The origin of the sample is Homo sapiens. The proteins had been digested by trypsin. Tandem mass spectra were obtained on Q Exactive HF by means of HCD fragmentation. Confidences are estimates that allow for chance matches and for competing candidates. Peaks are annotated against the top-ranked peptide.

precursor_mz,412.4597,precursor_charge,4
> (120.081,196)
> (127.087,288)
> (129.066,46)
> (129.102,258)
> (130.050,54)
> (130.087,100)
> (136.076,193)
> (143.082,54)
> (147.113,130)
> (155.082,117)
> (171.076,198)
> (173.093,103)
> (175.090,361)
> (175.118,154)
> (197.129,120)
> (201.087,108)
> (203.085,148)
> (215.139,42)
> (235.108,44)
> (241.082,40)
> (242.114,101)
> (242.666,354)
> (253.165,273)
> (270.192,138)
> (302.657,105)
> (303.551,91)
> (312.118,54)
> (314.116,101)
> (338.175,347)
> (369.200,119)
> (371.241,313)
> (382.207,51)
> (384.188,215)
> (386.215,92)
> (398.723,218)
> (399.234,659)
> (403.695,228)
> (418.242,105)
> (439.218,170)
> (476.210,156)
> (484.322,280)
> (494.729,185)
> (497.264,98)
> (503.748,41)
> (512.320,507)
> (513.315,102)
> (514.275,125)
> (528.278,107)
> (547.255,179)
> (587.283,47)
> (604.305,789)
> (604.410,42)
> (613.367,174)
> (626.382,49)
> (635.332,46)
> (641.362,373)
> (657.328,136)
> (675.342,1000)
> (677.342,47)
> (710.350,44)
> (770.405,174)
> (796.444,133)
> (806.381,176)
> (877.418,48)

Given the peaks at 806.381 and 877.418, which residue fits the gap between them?
Peak-to-peak difference 71.037; matches alanine (A), residue mass 71.037.

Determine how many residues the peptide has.
It contains 14 residues.

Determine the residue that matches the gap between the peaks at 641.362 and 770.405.
Gap of 129.043 observed, consistent with residue mass 129.043 for glutamate (E).

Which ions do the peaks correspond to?
147.113	y1 +K
418.242	y3 +RD
604.305	y5 +GE
302.657	y5^2
675.342	y6 +A
338.175	y6^2
806.381	y7 +M
403.695	y7^2
877.418	y8 +A
439.218	y8^2
384.188	y13^4
270.192	b2 +IR
399.234	b3 +E
512.320	b4 +L
641.362	b5 +E
770.405	b6 +E
129.102	y1-18
130.087	y1-17
587.283	y5-17
657.328	y6-18
494.729	y9-18^2
253.165	b2-17
127.087	b2-17^2
382.207	b3-17
371.241	a3
484.322	a4
613.367	a5
129.066	internal AG
173.093	internal EA-28
175.090	internal AM-28
201.087	internal EA
203.085	internal AM
528.278	internal RELE

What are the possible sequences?
  IRELEEAMAGERDK 99%